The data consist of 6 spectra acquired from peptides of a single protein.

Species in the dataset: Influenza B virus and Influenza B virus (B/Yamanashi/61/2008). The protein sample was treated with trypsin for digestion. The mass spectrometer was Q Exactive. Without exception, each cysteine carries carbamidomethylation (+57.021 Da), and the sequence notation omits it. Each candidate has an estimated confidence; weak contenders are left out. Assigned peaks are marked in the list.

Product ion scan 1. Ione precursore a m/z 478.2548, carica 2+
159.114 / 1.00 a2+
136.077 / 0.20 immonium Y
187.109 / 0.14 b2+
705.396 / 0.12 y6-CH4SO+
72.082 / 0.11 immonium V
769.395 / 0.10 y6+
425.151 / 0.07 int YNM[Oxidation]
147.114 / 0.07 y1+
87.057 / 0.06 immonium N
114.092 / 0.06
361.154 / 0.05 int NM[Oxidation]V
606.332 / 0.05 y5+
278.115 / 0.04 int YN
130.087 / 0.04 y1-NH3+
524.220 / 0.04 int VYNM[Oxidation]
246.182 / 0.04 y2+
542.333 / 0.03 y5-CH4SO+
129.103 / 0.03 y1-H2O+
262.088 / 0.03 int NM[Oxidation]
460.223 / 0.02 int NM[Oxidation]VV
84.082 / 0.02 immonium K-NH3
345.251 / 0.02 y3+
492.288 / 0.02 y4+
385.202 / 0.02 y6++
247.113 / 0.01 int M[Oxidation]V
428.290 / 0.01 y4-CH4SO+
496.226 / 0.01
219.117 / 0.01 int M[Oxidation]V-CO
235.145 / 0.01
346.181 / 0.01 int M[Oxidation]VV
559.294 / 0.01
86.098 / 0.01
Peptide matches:
- SVYNM[Oxidation]VVK	0.99

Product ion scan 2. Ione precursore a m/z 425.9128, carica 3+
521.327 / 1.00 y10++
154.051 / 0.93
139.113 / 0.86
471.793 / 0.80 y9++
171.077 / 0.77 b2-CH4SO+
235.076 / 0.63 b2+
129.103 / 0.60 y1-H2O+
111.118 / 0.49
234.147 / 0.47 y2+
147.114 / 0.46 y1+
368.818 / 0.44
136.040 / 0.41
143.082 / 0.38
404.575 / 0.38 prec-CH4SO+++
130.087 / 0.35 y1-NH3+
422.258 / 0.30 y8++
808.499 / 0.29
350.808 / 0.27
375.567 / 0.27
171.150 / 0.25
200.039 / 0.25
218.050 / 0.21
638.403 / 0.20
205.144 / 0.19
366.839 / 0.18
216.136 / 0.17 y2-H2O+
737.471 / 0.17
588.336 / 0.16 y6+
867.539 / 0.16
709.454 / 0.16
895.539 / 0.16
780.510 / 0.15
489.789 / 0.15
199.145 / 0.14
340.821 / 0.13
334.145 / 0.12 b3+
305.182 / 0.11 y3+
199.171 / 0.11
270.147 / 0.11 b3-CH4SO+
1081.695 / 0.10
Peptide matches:
- SM[Oxidation]VVVRPSVASK	0.99

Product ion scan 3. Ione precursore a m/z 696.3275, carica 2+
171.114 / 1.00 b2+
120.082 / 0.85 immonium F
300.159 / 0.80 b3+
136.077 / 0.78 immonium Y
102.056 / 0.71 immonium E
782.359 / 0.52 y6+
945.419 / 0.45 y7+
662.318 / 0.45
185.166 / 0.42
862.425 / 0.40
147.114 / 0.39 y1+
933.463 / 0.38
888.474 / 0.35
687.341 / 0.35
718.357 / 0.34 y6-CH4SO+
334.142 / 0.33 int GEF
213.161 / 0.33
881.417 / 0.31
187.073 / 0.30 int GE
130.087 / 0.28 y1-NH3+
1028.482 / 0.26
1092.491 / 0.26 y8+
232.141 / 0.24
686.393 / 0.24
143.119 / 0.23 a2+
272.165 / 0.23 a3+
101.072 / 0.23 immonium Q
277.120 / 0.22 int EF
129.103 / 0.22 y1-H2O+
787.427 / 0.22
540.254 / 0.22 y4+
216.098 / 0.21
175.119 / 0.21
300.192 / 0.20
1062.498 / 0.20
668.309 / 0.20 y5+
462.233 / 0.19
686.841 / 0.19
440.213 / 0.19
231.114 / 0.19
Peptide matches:
- LGEFYNQM[Oxidation]M[Oxidation]VK	0.99

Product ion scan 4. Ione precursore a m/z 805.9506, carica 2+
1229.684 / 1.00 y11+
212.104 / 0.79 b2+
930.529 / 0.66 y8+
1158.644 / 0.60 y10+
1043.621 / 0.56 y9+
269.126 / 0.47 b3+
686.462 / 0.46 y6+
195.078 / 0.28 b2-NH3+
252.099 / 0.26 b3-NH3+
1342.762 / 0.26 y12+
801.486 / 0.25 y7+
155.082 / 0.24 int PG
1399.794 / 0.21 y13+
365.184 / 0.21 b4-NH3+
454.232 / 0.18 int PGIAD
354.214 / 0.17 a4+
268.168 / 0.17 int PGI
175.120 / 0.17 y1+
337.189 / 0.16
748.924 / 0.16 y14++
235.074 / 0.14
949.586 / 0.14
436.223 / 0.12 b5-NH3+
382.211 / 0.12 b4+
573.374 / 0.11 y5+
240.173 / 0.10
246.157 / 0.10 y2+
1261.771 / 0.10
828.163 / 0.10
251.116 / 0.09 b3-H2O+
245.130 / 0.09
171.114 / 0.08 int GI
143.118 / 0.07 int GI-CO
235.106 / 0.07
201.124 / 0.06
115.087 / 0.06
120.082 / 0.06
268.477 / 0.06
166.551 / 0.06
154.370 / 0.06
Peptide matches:
- NPGIADIEDLTLLAR	0.99

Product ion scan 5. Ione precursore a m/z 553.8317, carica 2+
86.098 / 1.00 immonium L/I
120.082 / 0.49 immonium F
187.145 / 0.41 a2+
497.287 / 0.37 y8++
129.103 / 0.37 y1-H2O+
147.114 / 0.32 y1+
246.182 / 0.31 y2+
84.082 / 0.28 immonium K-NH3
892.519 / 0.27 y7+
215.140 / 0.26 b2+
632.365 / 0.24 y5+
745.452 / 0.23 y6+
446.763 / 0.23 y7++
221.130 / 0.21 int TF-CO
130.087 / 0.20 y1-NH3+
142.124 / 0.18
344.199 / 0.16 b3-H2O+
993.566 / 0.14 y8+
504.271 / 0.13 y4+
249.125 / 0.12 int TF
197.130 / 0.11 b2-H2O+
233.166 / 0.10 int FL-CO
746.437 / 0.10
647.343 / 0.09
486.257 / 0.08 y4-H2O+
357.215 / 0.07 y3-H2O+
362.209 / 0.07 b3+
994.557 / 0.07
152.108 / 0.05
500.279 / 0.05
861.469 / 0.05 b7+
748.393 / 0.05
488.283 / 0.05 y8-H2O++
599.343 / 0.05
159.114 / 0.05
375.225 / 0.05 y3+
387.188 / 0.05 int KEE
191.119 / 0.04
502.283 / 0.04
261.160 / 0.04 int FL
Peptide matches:
- ITFLKEEVK	0.99

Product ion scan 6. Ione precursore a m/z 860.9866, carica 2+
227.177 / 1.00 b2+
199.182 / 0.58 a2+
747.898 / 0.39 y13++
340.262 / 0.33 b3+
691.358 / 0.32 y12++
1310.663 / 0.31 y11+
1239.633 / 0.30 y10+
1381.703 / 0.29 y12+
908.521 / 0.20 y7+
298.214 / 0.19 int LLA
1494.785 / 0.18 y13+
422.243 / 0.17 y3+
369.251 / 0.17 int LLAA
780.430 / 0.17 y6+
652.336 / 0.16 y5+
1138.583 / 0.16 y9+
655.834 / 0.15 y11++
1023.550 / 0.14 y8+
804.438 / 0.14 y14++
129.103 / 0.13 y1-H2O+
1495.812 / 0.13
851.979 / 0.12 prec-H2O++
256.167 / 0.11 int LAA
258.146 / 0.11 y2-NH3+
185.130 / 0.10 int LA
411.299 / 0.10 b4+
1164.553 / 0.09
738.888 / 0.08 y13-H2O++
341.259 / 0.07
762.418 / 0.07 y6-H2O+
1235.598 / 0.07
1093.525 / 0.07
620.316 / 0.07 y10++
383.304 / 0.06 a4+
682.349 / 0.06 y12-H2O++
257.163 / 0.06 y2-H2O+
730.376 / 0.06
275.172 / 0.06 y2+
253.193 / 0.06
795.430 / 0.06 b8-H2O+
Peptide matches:
- ILLAATDDKKTEFQK	0.99

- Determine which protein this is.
  Nucleoprotein (NP, A0A6G9JWQ2, Influenza B).

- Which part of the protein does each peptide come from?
  SVYNMVVK (78-85), LGEFYNQMMVK (86-96), ILLAATDDKKTEFQK (117-131), ITFLKEEVK (171-179), NPGIADIEDLTLLAR (305-319), SMVVVRPSVASK (320-331).

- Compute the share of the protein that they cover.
  Sequence coverage: 70/560 residues, 12%.